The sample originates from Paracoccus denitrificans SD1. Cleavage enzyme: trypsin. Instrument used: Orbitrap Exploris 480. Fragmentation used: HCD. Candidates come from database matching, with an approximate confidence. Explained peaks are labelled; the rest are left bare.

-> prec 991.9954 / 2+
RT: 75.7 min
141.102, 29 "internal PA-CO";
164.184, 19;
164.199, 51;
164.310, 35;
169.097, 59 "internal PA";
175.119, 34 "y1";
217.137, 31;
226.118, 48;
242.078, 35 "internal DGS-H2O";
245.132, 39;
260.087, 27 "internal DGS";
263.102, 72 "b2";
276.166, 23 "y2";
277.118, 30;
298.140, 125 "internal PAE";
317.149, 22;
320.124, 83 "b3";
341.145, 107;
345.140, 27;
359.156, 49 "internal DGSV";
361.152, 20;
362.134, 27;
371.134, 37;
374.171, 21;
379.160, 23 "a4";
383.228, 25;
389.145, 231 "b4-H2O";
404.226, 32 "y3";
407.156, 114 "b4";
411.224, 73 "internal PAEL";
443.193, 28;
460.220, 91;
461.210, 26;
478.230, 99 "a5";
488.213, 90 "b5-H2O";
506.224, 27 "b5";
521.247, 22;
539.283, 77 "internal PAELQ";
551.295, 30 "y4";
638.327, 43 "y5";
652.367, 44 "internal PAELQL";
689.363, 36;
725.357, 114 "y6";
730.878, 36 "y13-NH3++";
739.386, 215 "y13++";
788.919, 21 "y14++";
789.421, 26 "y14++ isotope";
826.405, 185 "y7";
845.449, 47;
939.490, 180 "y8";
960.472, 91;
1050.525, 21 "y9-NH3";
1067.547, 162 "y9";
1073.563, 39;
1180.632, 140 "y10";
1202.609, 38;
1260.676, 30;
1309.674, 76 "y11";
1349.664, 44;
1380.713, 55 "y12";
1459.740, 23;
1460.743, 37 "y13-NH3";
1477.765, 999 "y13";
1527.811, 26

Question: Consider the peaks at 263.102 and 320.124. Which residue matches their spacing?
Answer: Gap: 57.022 | Match: glycine (G) | Residue mass: 57.021

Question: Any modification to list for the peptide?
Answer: The answer is no.

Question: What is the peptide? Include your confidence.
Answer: FDGSVPAELQLTSSFQTR [99%]

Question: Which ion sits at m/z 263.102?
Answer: Identity of m/z 263.102: b2 - the first 2 residues (FD), charge 1+.

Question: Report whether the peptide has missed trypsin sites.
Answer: Zero.

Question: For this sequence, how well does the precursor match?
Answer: The theoretical value, m/z 991.9945, yields a relative error of +0.9 ppm.

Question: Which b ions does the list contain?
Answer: b2, b3, b4 and b5.